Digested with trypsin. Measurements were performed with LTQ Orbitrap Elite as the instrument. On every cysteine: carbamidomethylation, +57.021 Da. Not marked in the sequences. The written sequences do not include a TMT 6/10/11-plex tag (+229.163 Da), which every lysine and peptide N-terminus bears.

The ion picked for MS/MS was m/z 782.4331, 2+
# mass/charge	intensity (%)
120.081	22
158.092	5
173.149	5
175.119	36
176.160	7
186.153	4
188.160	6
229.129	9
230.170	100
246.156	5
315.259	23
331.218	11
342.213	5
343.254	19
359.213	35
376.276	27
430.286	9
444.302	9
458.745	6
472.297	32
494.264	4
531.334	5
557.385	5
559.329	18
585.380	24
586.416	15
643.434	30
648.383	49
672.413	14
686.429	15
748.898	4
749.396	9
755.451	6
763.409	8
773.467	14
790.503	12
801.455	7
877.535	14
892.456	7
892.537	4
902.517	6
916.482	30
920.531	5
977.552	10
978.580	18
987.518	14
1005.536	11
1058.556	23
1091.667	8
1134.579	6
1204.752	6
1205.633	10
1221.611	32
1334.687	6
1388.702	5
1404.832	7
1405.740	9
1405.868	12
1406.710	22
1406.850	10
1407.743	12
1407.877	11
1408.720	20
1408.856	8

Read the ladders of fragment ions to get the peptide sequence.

The neutral mass calculated from the precursor m/z 782.4331 and charge 2+ is 1562.852 Da.

y ions read from the C-terminal end; the starting point is water plus a proton (19.018):
y1 175.119: +156.101 = R
y2 246.156: +71.037 = A
y? 648.383: +402.227 = a gap that this step does not resolve
y? 763.409: +115.026 = D
y? 892.456: +129.047 = E
y? 1005.536: +113.080 = L/I
y? 1134.579: +129.043 = E
y? 1221.611: +87.032 = S
From the end of the y ladder to the whole peptide (MH+): 342.25 = L/I with the terminal +229.16

b ions, from the N-terminus, starting at a proton (1.007):
b1 343.254: +342.247 = L/I with the terminal +229.16
b2 430.286: +87.032 = S
b3 559.329: +129.043 = E
b4 672.413: +113.084 = L/I
b5 801.455: +129.042 = E
b6 916.482: +115.027 = D
b7 987.518: +71.036 = A
b8 1058.556: +71.038 = A
b9 1205.633: +147.077 = F
Remaining mass between the last b ion and MH+ - H2O: 340.22 = a gap that this step does not resolve

Between the cleavages of b 1205.633 and y 246.156, by the precursor mass: 113.08 = L/I

The peptide matched here is ISEIEDAAFLAR; its mass is calculated as 1562.851 Da. The masses do not tell L from I, so that choice is not read from the ladders.

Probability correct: 99%
Ions assigned: 120.081 = Imm-F, 158.092 = y1-NH3, 175.119 = y1, 229.129 = y2-NH3, 230.170 = intact tag, 246.156 = y2, 315.259 = a1, 342.213 = y3-NH3, 343.254 = b1, 430.286 = b2, 494.264 = y9-H2O++, 531.334 = a3, 559.329 = b3, 648.383 = y6, 672.413 = b4, 763.409 = y7, 801.455 = b5, 892.456 = y8, 916.482 = b6, 987.518 = b7, 1005.536 = y9, 1058.556 = b8, 1134.579 = y10, 1205.633 = b9, 1221.611 = y11